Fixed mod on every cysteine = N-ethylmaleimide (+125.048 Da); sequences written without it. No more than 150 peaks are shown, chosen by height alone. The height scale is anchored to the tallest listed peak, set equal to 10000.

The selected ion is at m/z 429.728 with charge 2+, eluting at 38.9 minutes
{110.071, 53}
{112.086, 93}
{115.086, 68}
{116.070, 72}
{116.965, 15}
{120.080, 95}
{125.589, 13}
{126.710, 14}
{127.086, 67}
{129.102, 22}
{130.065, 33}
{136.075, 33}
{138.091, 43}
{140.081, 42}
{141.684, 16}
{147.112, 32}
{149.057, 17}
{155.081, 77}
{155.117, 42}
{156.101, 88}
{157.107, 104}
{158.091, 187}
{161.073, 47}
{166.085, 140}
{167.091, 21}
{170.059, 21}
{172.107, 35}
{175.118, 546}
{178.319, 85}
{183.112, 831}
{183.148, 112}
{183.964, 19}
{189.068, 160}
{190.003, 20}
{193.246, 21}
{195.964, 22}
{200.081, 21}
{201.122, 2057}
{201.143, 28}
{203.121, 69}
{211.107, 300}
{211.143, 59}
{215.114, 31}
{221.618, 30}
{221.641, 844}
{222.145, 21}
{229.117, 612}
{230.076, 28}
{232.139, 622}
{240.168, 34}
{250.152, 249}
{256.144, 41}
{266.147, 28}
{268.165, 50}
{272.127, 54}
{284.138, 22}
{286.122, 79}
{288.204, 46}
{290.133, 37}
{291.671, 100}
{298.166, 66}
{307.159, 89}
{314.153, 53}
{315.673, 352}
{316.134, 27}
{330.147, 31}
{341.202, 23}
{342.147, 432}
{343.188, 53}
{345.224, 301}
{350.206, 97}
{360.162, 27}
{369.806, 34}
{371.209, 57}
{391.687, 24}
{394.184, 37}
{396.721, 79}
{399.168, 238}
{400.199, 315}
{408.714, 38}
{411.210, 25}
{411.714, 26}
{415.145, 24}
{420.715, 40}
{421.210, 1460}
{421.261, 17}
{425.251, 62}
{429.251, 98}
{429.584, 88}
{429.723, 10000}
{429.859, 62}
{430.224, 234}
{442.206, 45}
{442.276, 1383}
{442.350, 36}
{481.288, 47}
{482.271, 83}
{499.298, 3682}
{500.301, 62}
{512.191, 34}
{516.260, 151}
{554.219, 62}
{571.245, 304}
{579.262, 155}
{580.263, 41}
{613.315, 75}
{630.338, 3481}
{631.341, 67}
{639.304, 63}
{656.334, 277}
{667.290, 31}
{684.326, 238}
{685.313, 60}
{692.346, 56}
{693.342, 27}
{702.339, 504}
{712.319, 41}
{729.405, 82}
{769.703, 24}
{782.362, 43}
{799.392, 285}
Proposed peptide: EVMGPLGR
Estimated probability: 0.99
Modifications: none
Formula: C36H63N11O11S
Cleavages seen: 7 of 7
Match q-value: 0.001
Residues whose order the peaks leave open: none
Matched peaks:
112.09: imm. R-17
127.09: internal-GP-28
155.08: internal-GP
157.11: y1-18
158.09: y1-17
161.07: internal-MG-28
175.12: y1
183.15: internal-PL-28
189.07: internal-MG
201.12: a2
211.11: b2-18
211.14: internal-PL
215.11: y2-17
221.64: y4^2
222.15: y4^2+i
229.12: b2
232.14: y2
250.15: y5^2
268.17: internal-GPL
286.12: internal-MGP
307.16: y6-17^2
315.67: y6^2
342.15: b3-18
345.22: y3
360.16: b3
399.17: b4-18
421.21: parent-17^2
425.25: y4-17
442.28: y4
482.27: y5-17
499.30: y5
500.30: y5+i
613.32: y6-17
630.34: y6
631.34: y6+i
729.41: y7

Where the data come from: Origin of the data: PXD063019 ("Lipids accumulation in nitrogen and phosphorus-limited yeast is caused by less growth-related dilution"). Species listed for the study: Yarrowia lipolytica and Rhodotorula toruloides. The sample: strain: IFO0880; material: cells; method: label-free data-dependent acquisition, Orbitrap Fusion Lumos. The proteins underwent trypsin digestion. Fragmentation method: HCD.